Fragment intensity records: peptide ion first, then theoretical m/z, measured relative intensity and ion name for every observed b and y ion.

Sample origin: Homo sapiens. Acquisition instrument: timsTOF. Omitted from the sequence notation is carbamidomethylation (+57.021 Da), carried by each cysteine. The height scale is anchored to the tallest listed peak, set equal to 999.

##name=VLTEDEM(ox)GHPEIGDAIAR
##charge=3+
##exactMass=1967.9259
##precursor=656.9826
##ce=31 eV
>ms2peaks
* 213.16 -> 500 = b2
* 314.21 -> 664 = b3
* 359.24 -> 401 = y3
* 430.28 -> 362 = y4
* 471.26 -> 423 = y9++
* 602.33 -> 280 = y6
* 687.32 -> 379 = b6
* 706.34 -> 241 = y13++
* 715.41 -> 302 = y7
* 763.85 -> 516 = y14++
* 828.37 -> 571 = y15++
* 844.45 -> 236 = y8
* 878.89 -> 999 = y16++
* 935.44 -> 680 = y17++
* 941.51 -> 318 = y9
* 1028.44 -> 412 = b9
* 1135.59 -> 247 = y11
* 1282.62 -> 198 = y12

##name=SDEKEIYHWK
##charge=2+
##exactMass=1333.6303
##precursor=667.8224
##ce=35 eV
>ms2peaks
* 332.11 -> 770 = b3
* 333.19 -> 999 = y2
* 460.20 -> 603 = b4
* 470.25 -> 343 = y3
* 589.25 -> 479 = b5
* 633.31 -> 479 = y4
* 702.33 -> 687 = b6
* 746.40 -> 853 = y5
* 865.39 -> 697 = b7
* 875.44 -> 645 = y6
* 1002.45 -> 791 = b8
* 1003.54 -> 458 = y7
* 1132.58 -> 895 = y8
* 1188.53 -> 635 = b9

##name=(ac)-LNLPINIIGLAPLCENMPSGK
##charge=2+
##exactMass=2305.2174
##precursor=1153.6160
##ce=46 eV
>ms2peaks
* 388.22 -> 337 = y4
* 480.28 -> 445 = b4
* 707.41 -> 293 = b6
* 762.35 -> 923 = y7
* 820.49 -> 999 = b7
* 933.58 -> 608 = b8
* 990.60 -> 521 = b9
* 1103.68 -> 576 = b10
* 1132.51 -> 630 = y10
* 1174.72 -> 890 = b11
* 1203.55 -> 727 = y11
* 1373.66 -> 597 = y13
* 1486.74 -> 771 = y14

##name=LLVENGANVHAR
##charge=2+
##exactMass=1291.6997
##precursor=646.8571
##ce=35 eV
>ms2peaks
* 246.16 -> 367 = y2
* 326.24 -> 625 = b3
* 383.21 -> 580 = y3
* 482.28 -> 432 = y4
* 596.33 -> 490 = y5
* 667.36 -> 612 = y6
* 697.39 -> 187 = b7
* 724.38 -> 516 = y7
* 838.43 -> 297 = y8
* 910.50 -> 251 = b9
* 967.47 -> 999 = y9
* 1066.54 -> 445 = y10
* 1179.62 -> 541 = y11